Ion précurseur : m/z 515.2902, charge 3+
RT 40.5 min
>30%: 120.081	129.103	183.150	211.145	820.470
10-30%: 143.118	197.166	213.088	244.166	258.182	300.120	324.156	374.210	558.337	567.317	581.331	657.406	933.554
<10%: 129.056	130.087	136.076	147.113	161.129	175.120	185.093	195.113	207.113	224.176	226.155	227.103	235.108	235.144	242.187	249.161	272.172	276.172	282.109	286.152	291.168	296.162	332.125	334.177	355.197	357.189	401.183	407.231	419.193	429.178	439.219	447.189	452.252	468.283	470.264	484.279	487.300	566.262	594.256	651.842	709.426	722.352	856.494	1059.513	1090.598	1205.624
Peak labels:
- 147.11: y1 +K
- 244.17: y2 +P
- 470.26: y4 +PE
- 567.32: y5 +P
- 709.43: y6 +K[Methyl]
- 856.49: y7 +F
- 1090.60: y9 +SF
- 1205.62: y10 +D
- 651.84: y11++ +P
- 242.19: b2 +KL
- 129.10: y1-H2O
- 130.09: y1-NH3
- 226.16: y2-H2O
- 355.20: y3-H2O
- 452.25: y4-H2O
- 224.18: b2-H2O
- 120.08: imm(F)
Candidates, best first:
1. KLPDSFFK[Methyl]PPEPK - tentative, 60%
2. KLPDSFFKPPE[Methyl]PK - doubtful, 15%
3. anything else - doubtful, 25%

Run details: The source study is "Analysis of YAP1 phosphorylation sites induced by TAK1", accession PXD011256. The material is from Homo sapiens. The study maps YAP residues phosphorylated by the kinase TAK1. Flag-tagged YAP was immunoprecipitated from HEK293T cells co-transfected with HA-tagged wild-type TAK1 or a kinase-dead TAK1 mutant, and its phosphorylation sites were compared by LC-MS/MS. Sample details: strain: HEK293T; material: cells; genotype: Flag-YAP with HA-TAK1 kinase-dead overexpression; extract: anti-Flag immunoprecipitate (YAP). Proteins were proteolysed with trypsin. Instrument and fragmentation method: LTQ Orbitrap Elite, HCD.